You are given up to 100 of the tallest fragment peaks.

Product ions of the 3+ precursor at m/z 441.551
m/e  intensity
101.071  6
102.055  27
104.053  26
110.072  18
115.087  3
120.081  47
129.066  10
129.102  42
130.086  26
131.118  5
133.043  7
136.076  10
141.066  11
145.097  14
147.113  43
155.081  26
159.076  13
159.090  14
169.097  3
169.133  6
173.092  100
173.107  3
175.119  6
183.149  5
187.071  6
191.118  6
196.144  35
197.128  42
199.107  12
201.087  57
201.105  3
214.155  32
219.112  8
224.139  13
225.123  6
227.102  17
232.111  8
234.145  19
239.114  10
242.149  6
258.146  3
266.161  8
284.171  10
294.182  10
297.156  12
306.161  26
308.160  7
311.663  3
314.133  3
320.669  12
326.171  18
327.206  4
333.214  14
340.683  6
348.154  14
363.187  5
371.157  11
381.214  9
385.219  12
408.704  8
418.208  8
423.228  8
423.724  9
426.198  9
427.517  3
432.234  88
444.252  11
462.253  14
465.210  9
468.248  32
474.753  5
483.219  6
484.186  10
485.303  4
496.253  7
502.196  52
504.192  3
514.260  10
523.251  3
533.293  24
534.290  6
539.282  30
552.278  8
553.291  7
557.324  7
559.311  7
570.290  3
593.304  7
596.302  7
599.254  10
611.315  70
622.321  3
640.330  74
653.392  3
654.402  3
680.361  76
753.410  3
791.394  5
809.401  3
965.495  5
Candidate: MPESGPLPETHK [0.99]
PTMs: none; Bonds covered: 8 of 11
Peaks accounted for: y5 611.315, b5 502.196, y1 147.113, y1-H2O 129.102, immonium E 102.055, y1-NH3 130.086, y5^2+ 306.161, immonium M 104.053, immonium H 110.072, y3 385.219, y5-H2O^2+ 297.156, PESG internal 371.157, y2 284.171, y4 514.260, b6 599.254, b5-H2O 484.186, PETH internal 465.210, y2-H2O 266.161, y4-H2O 496.253, y11^2+ 596.302, y5-H2O 593.304, a2 201.105, PES internal 314.133

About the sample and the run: Organism: Macaca mulatta. Sample conditions: material: cerebrospinal fluid. Enzyme: trypsin. The measurements used Q Exactive as the mass spectrometer and HCD for fragmentation.